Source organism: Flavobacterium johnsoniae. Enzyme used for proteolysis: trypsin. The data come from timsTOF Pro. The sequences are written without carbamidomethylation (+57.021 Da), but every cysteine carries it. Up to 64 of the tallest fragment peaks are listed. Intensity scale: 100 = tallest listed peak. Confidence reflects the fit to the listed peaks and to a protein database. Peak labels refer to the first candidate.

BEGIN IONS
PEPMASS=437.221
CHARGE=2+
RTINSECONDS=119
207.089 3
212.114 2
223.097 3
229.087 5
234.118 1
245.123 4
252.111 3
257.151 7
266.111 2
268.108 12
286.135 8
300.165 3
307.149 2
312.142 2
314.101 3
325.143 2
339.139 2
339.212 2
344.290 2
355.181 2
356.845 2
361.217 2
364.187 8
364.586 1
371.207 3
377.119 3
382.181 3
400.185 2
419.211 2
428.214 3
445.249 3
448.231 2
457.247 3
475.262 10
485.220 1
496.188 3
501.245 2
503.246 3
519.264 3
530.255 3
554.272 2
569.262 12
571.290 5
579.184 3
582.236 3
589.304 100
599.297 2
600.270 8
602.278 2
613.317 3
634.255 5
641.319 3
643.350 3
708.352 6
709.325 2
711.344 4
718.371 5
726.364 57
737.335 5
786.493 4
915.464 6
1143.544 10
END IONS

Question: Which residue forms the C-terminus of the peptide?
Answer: Arginine (R)

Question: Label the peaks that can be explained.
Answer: y2-NH3 245.123, HN internal 252.111, y3 361.217, precursor-H2O(2+) 428.214, y4-H2O 457.247, y4 475.262, b4-NH3 496.188, y5-H2O 571.290, y5 589.304, y6-H2O 708.352, y6-NH3 709.325, y6 726.364

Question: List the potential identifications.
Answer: FHNNVSR
How sure: 99%
Not ruled out: nothing close

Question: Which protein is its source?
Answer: Cell division protein FtsZ (ftsZ, A0A1J7CQR7), residues 603 to 609.